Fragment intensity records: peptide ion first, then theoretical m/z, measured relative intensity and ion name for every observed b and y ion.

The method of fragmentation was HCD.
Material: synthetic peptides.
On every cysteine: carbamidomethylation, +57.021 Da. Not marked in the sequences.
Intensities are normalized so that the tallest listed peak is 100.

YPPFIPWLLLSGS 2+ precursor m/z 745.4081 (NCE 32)
106.050 Th / 4 (y1)
163.071 Th / 34 (y2)
250.103 Th / 25 (y3)
261.123 Th / 34 (b2)
363.187 Th / 22 (y4)
505.245 Th / 20 (b4)
618.329 Th / 92 (b5)
872.488 Th / 9 (y8)
901.461 Th / 64 (b7)
1014.545 Th / 100 (b8)
1127.629 Th / 53 (b9)

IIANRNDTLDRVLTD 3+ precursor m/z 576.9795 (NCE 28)
134.045 Th / 3 (y1)
227.175 Th / 11 (b2)
235.092 Th / 5 (y2)
298.213 Th / 1 (b3)
341.703 Th / 1 (b6^2)
348.177 Th / 1 (y3)
399.217 Th / 1 (b7^2)
416.232 Th / 1 (y7^2)
447.245 Th / 1 (y4)
449.741 Th / 1 (b8^2)
603.346 Th / 2 (y5)
641.847 Th / 1 (b11^2)
659.341 Th / 1 (y11^2)
682.399 Th / 1 (b6)
691.381 Th / 3 (b12^2)
716.363 Th / 5 (y12^2)
718.373 Th / 4 (y6)
747.923 Th / 10 (b13^2)
751.882 Th / 100 (y13^2)
797.426 Th / 1 (b7)
798.447 Th / 3 (b14^2)
808.424 Th / 21 (y14^2)
831.457 Th / 2 (y7)
898.474 Th / 1 (b8)
932.505 Th / 1 (y8)
1047.532 Th / 1 (y9)
1161.575 Th / 1 (y10)

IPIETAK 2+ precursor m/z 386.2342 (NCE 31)
147.113 Th / 9 (y1)
211.144 Th / 10 (b2)
218.150 Th / 3 (y2)
319.198 Th / 10 (y3)
329.692 Th / 100 (y6^2)
448.240 Th / 20 (y4)
561.324 Th / 23 (y5)
658.377 Th / 50 (y6)

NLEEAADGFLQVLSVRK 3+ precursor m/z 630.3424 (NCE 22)
147.113 Th / 2 (y1)
228.134 Th / 36 (b2)
357.177 Th / 11 (b3)
486.219 Th / 5 (b4)
489.314 Th / 1 (y4)
557.257 Th / 2 (b5)
573.853 Th / 4 (y10^2)
631.367 Th / 50 (y11^2)
666.885 Th / 14 (y12^2)
702.404 Th / 22 (y13^2)
766.925 Th / 41 (y14^2)
831.446 Th / 100 (y15^2)
887.989 Th / 2 (y16^2)

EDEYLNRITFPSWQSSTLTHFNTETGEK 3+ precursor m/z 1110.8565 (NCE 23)
147.113 Th / 12 (y1)
333.177 Th / 12 (y3)
434.225 Th / 26 (y4)
531.746 Th / 24 (y9^2)
563.267 Th / 10 (y5)
582.270 Th / 20 (y10^2)
638.812 Th / 15 (y11^2)
689.336 Th / 15 (y12^2)
732.852 Th / 10 (y13^2)
776.368 Th / 15 (y14^2)
778.358 Th / 16 (y7)
840.397 Th / 25 (y15^2)
925.426 Th / 38 (y8)
933.437 Th / 12 (y16^2)
933.936 Th / 21 (b15^2)
1025.479 Th / 100 (y18^2)
1033.495 Th / 15 (b8)
1062.485 Th / 61 (y9)
1084.518 Th / 15 (b18^2)
1099.013 Th / 18 (y19^2)
1134.543 Th / 25 (b9)
1149.537 Th / 24 (y20^2)
1163.533 Th / 54 (y10)
1203.572 Th / 17 (b20^2)
1276.617 Th / 26 (y11)
1281.611 Th / 87 (b10)
1378.664 Th / 12 (b11)
1449.172 Th / 18 (b24^2)
1464.697 Th / 21 (y13)
1465.696 Th / 12 (b12)
1551.729 Th / 31 (y14)
1592.728 Th / 27 (b27^2)
1651.775 Th / 14 (b13)

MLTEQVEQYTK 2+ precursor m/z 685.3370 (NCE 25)
147.113 Th / 11 (y1)
245.132 Th / 60 (b2)
248.160 Th / 15 (y2)
346.180 Th / 23 (b3)
384.200 Th / 1 (y6^2)
411.224 Th / 17 (y3)
448.230 Th / 6 (y7^2)
475.222 Th / 8 (b4)
512.751 Th / 2 (y8^2)
539.282 Th / 17 (y4)
563.275 Th / 25 (y9^2)
603.281 Th / 9 (b5)
619.817 Th / 11 (y10^2)
668.325 Th / 48 (y5)
702.349 Th / 8 (b6)
767.393 Th / 37 (y6)
831.392 Th / 3 (b7)
895.452 Th / 45 (y7)
959.450 Th / 3 (b8)
1024.495 Th / 35 (y8)
1122.514 Th / 2 (b9)
1125.542 Th / 100 (y9)
1223.561 Th / 2 (b10)
1238.626 Th / 9 (y10)

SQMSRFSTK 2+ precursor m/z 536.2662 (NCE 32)
147.113 Th / 100 (y1)
216.098 Th / 76 (b2)
248.160 Th / 16 (y2)
428.721 Th / 7 (y7^2)
482.261 Th / 5 (y4)
492.750 Th / 17 (y8^2)
638.362 Th / 5 (y5)
725.394 Th / 32 (y6)
737.340 Th / 11 (b6)
824.372 Th / 18 (b7)
856.435 Th / 91 (y7)
925.420 Th / 26 (b8)

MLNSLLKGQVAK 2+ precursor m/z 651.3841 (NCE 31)
147.113 Th / 60 (y1)
218.150 Th / 56 (y2)
245.132 Th / 72 (b2)
317.218 Th / 15 (y3)
359.175 Th / 26 (b3)
372.242 Th / 4 (y7^2)
428.784 Th / 4 (y8^2)
445.277 Th / 5 (y4)
446.207 Th / 26 (b4)
472.300 Th / 14 (y9^2)
502.298 Th / 73 (y5)
529.322 Th / 98 (y10^2)
542.813 Th / 5 (b10^2)
559.291 Th / 32 (b5)
585.864 Th / 57 (y11^2)
630.393 Th / 67 (y6)
672.375 Th / 8 (b6)
743.477 Th / 87 (y7)
856.561 Th / 45 (y8)
943.594 Th / 50 (y9)
985.550 Th / 30 (b9)
1057.636 Th / 100 (y10)
1084.618 Th / 15 (b10)
1155.655 Th / 13 (b11)
1170.720 Th / 12 (y11)